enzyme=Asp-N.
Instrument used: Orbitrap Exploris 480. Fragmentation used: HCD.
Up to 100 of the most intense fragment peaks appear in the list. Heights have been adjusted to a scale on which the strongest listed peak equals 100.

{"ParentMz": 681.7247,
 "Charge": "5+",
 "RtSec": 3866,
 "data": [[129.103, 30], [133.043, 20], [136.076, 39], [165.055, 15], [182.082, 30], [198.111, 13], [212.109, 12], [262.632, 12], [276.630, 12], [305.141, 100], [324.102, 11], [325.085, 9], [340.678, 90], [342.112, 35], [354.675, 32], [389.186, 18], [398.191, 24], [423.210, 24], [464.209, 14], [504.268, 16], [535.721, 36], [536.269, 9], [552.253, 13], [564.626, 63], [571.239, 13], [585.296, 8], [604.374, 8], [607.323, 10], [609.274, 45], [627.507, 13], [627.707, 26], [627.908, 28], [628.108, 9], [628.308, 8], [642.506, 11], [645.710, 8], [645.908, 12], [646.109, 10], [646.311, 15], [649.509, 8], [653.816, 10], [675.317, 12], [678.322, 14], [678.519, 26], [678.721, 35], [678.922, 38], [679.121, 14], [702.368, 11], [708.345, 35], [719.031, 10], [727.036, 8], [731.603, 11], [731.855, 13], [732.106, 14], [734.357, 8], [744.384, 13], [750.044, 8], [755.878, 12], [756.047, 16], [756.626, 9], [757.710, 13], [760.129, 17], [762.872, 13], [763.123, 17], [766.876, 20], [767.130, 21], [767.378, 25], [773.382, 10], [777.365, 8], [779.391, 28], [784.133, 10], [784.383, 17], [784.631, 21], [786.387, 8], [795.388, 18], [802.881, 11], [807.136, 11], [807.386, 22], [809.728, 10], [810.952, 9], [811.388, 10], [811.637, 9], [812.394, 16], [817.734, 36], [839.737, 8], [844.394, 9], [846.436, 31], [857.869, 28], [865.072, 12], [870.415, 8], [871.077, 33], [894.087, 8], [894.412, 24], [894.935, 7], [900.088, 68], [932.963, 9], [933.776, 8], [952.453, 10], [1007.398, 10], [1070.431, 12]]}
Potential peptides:
1) (+42.01)-SRHEGVSC(+57.02)DAC(+57.02)LKGNFRGRRYKC(+57.02)LIC(+57.02)Y (90%)
Modified residues: acetylation on the N-terminus, carbamidomethylation on C8, carbamidomethylation on C11, carbamidomethylation on C23 and carbamidomethylation on C26; Theoretical neutral mass: 3403.5907 Da; Precursor mass error: -1.1 ppm; Intensity explained: 38%; Cleavages seen: 10 of 26; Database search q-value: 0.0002; Neutral mass: 3403.587 Da; Stretches of unproven order: S1-H3, C8-D9, C11-N15, F16-I25
Peak assignments: y1 at 182.082; y2 at 342.112; y12++ at 846.436; y12+++ at 564.626; b3 at 423.210; b3++ at 212.109; b4 at 552.253; b4++ at 276.630; b5 at 609.274; b5++ at 305.141; b6 at 708.345; b6++ at 354.675; b7++ at 398.191; b9 at 1070.431; b9++ at 535.721; b10++ at 571.239; y2-H2O at 324.102; b7-H2O at 777.365; b7-H2O++ at 389.186; prec-NH3^5 at 678.322; immonium C(cam) at 133.043; immonium Y at 136.076; prec-NH3^5 isotope at 678.519; prec-NH3^5 2nd isotope at 678.721; prec-NH3^5 3rd isotope at 678.922